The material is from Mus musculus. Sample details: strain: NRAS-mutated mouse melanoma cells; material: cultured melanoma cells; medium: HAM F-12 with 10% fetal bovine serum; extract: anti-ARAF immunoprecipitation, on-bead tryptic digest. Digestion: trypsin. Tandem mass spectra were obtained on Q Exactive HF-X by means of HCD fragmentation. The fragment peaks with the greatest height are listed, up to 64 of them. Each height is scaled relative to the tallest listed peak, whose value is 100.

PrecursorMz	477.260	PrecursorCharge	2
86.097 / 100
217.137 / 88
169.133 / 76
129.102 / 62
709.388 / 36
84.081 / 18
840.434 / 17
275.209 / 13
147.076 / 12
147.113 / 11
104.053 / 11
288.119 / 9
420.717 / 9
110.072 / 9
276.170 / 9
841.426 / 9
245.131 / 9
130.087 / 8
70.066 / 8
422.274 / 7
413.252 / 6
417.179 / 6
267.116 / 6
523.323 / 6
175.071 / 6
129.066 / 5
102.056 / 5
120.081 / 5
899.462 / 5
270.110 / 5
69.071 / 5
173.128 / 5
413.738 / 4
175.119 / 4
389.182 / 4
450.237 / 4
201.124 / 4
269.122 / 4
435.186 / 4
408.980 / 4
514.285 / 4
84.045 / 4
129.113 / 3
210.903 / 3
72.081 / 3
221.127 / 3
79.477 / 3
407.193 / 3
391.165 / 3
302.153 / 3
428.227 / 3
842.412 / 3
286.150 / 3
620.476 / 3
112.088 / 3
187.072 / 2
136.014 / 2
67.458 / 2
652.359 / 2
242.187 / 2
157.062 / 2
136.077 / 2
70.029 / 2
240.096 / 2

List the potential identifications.
IMGETFKK
Certainty: 0.99
Lower-ranked matches: none

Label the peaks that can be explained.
[(84.045, "immonium E-18"), (84.081, "immonium K-17"), (86.097, "immonium L/I"), (102.056, "immonium E"), (104.053, "immonium M"), (120.081, "immonium F"), (129.102, "y1-18"), (130.087, "y1-17"), (147.113, "y1"), (187.072, "internal GE"), (217.137, "a2"), (245.131, "b2"), (270.110, "internal GET-18"), (275.209, "y2"), (276.170, "internal FK"), (288.119, "internal GET"), (302.153, "b3"), (420.717, "y7(2+)"), (422.274, "y3"), (435.186, "internal GETF"), (523.323, "y4"), (652.359, "y5"), (709.388, "y6"), (840.434, "y7")]